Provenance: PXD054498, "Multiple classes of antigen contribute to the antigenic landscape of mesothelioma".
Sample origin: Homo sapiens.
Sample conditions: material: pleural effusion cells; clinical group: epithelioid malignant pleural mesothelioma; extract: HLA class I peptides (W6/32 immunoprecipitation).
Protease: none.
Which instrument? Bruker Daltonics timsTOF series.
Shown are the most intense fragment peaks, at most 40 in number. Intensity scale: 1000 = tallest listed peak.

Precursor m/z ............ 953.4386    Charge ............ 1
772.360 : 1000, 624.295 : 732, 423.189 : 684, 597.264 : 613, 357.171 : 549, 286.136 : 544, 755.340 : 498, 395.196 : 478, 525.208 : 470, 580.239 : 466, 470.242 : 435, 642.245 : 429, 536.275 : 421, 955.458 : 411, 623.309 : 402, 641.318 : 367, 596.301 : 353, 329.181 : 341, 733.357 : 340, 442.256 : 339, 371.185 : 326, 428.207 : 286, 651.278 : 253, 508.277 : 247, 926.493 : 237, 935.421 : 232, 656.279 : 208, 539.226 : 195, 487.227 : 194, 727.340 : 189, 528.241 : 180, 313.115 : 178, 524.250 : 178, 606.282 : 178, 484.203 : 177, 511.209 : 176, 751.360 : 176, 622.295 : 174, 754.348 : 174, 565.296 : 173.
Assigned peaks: 286.136 b3 | 313.115 y2 | 329.181 a4 | 357.171 b4 | 580.239 y5-NH3 | 597.264 y5 | 623.309 b7-H2O | 624.295 b7-NH3 | 641.318 b7 | 651.278 y6-NH3 | 754.348 b8-H2O | 755.340 b8-NH3 | 772.360 b8 | 935.421 p-H2O
First choice: GEVALGNMY (99%)
Theoretical neutral mass: 952.4324 Da; Backbone bonds with an ion: 4 of 8; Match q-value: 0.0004; From protein: Poly [ADP-ribose] polymerase 1 (PARP1, P09874); Position in protein: 922-930; Protein's organism: Homo sapiens; Neutral mass: 952.431 Da; Residues whose order the peaks leave open: G1-V3, L5-N7